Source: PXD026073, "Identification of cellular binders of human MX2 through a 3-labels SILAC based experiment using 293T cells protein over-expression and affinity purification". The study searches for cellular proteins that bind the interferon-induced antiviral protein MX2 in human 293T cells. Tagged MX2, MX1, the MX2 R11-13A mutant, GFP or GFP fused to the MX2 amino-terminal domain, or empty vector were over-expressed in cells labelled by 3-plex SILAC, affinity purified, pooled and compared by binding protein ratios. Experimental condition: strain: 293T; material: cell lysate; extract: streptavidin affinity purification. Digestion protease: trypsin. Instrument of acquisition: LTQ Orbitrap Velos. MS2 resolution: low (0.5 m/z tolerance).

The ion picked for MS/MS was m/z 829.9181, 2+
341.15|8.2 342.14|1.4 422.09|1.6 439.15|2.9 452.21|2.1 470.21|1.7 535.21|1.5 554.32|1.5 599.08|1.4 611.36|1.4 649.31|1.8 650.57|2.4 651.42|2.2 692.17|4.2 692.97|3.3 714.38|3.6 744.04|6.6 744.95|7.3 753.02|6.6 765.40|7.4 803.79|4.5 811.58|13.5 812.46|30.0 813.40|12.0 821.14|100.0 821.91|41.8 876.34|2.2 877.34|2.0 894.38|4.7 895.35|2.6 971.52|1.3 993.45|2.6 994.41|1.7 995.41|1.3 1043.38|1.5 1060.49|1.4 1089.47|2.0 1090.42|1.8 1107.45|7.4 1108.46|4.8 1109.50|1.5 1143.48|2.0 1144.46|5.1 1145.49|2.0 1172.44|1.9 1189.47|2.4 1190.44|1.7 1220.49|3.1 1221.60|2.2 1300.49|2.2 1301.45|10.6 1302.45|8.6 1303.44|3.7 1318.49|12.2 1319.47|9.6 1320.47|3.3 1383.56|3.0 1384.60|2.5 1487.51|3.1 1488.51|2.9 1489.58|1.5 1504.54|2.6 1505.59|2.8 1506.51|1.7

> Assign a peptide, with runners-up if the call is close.
- QFYINVER(+10.01)EEWK(+8.01), 99%

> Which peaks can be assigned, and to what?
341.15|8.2 [y2] 342.14|1.4 [?] 422.09|1.6 [b3-NH3] 439.15|2.9 [b3] 452.21|2.1 [y3-H2O] 470.21|1.7 [y3] 535.21|1.5 [b4-NH3] 554.32|1.5 [?] 599.08|1.4 [?] 611.36|1.4 [?] 649.31|1.8 [?] 650.57|2.4 [?] 651.42|2.2 [?] 692.17|4.2 [?] 692.97|3.3 [?] 714.38|3.6 [?] 744.04|6.6 [?] 744.95|7.3 [?] 753.02|6.6 [?] 765.40|7.4 [?] 803.79|4.5 [?] 811.58|13.5 [?] 812.46|30.0 [?] 813.40|12.0 [?] 821.14|100.0 [parent-H2O^2+] 821.91|41.8 [?] 876.34|2.2 [?] 877.34|2.0 [?] 894.38|4.7 [?] 895.35|2.6 [?] 971.52|1.3 [?] 993.45|2.6 [y7] 994.41|1.7 [y7 M+1] 995.41|1.3 [?] 1043.38|1.5 [?] 1060.49|1.4 [b8] 1089.47|2.0 [y8-H2O] 1090.42|1.8 [?] 1107.45|7.4 [y8] 1108.46|4.8 [y8 M+1] 1109.50|1.5 [?] 1143.48|2.0 [?] 1144.46|5.1 [?] 1145.49|2.0 [?] 1172.44|1.9 [?] 1189.47|2.4 [b9] 1190.44|1.7 [b9 M+1] 1220.49|3.1 [y9] 1221.60|2.2 [y9 M+1] 1300.49|2.2 [b10-H2O] 1301.45|10.6 [b10-NH3] 1302.45|8.6 [b10-NH3 M+1] 1303.44|3.7 [?] 1318.49|12.2 [b10] 1319.47|9.6 [b10 M+1] 1320.47|3.3 [?] 1383.56|3.0 [y10] 1384.60|2.5 [y10 M+1] 1487.51|3.1 [?] 1488.51|2.9 [?] 1489.58|1.5 [?] 1504.54|2.6 [b11] 1505.59|2.8 [b11 M+1] 1506.51|1.7 [?]

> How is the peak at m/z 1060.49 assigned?
Peak m/z 1060.49 -> b8: the first 8 residues (QFYINVER), charge 1+.

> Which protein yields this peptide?
Eukaryotic initiation factor 4A-I (EIF4A1, P60842), residues 248 to 259 (not unique: other genes encoding it, 1).

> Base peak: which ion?
Assignment for m/z 821.14: parent-H2O^2+, i.e. the whole peptide after loss of water.